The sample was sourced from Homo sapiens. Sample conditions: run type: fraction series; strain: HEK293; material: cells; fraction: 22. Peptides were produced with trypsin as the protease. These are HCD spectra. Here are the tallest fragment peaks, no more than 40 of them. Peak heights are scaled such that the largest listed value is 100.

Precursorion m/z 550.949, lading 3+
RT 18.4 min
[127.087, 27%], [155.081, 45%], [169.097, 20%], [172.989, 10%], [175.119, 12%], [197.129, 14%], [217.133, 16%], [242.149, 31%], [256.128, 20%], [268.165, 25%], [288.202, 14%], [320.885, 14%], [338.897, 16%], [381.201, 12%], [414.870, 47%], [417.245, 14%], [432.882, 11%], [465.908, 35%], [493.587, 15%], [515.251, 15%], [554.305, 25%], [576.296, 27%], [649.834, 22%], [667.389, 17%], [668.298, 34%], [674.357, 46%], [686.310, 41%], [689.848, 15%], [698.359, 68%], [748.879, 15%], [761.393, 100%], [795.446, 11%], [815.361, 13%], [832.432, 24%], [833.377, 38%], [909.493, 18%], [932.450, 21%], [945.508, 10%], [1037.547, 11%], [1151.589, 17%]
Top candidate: GPTPFNQNQLHQ[+0.9840]LR
Confidence: 99%
Mods: deamidation on Q12
Chemical formula: C72H111N23O22
Share of listed intensity explained: 42%
Protein: SWI/SNF-related matrix-associated actin-dependent regulator of chromatin subfamily A member 4 (SMARCA4, P51532)
Location: 168-181
Order not shown by the fragments: G1-P2
Ion assignments:
698.359 y(11)++
155.081 b(2)
465.908 y(11)+++
576.296 y(9)++
127.087 a(2)
554.305 y(4)
649.834 y(10)++
256.128 b(3)
909.493 y(7)
1151.589 y(9)
667.389 y(5)
748.879 y(12)++
689.848 y(11)-NH3++
288.202 y(2)
417.245 y(3)
175.119 y(1)
1037.547 y(8)
795.446 y(6)